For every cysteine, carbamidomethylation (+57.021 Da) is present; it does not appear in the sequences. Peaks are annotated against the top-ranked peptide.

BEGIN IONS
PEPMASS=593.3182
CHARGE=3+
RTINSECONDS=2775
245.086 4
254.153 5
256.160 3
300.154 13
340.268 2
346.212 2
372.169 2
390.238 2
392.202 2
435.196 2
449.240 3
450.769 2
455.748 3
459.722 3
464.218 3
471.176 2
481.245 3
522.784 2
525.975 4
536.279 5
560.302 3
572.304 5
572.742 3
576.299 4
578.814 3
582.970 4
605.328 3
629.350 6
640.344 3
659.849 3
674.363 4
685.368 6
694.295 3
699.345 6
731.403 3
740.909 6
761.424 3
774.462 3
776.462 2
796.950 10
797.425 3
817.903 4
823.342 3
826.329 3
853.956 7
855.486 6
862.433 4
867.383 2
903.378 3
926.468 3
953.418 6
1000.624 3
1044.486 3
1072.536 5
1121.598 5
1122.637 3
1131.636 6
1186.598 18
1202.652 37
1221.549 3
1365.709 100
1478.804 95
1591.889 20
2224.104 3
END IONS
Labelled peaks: 774.462 y6 | 1131.636 y9 +EID | 1202.652 y10 +A | 1365.709 y11 +Y | 1478.804 y12 +L | 1591.889 y13 +L | 853.956 y14^2 +D | 300.154 b3 +ADL | 576.299 b5 +LY | 390.238 y3-NH3 | 674.363 y11-H2O^2 | 731.403 y12-NH3^2
Candidate: ADLLYAEIDRNPLFK
Confidence: almost certain
Lower-ranked matches: none found
Modifications: none | Molecular formula: C82H128N20O24 | Mass error: -4.6 ppm | Explained intensity: 59% | Bonds covered: 7 of 14 | Measured neutral mass: 1776.933 Da | Order taken from the database: E7-D9, R10-K15

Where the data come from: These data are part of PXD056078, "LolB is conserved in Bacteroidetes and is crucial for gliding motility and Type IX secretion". The sample comes from Flavobacterium johnsoniae. The protease used was trypsin. Which instrument? timsTOF Pro.